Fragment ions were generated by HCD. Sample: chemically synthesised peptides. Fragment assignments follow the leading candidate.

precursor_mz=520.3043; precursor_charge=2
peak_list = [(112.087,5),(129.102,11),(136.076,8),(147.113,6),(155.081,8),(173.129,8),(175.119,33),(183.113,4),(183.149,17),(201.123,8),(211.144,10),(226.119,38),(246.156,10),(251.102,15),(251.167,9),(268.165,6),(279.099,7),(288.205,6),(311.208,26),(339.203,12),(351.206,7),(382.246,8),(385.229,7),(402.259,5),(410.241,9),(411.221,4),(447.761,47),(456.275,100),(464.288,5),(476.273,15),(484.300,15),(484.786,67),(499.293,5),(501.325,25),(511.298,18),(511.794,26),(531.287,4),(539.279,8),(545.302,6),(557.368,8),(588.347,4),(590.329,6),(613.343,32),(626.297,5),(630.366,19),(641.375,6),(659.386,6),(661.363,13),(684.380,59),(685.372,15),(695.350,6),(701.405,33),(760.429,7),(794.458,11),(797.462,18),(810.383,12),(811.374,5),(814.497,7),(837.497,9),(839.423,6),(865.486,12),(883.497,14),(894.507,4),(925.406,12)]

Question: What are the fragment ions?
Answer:
mz,ion
175.119,y1
246.156,y2
402.259,y3
501.325,y4
630.366,y5
701.405,y6
351.206,y6²⁺
814.497,y7
456.275,y8²⁺
484.786,y9²⁺
226.119,b3
339.203,b4
410.241,b5
539.279,b6
794.458,b8
865.486,b9
385.229,y3-NH3
484.300,y4-NH3
613.343,y5-NH3
684.380,y6-NH3
797.462,y7-NH3
447.761,y8-NH3²⁺
476.273,y9-NH3²⁺
311.208,a4
382.246,a5
837.497,a9
511.298,prec-H2O²⁺
511.794,prec-NH3²⁺
155.081,int. GP
183.149,int. PL-CO
211.144,int. PL
268.165,int. GPL
411.221,int. PLAE
112.087,imm. R-NH3

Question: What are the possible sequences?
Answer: AGPLAEVRAR (high, 99%)

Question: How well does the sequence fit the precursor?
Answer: m/z (calc) = 520.3040; error = +0.6 ppm.

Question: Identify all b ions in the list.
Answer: b3, b4, b5, b6, b8 and b9.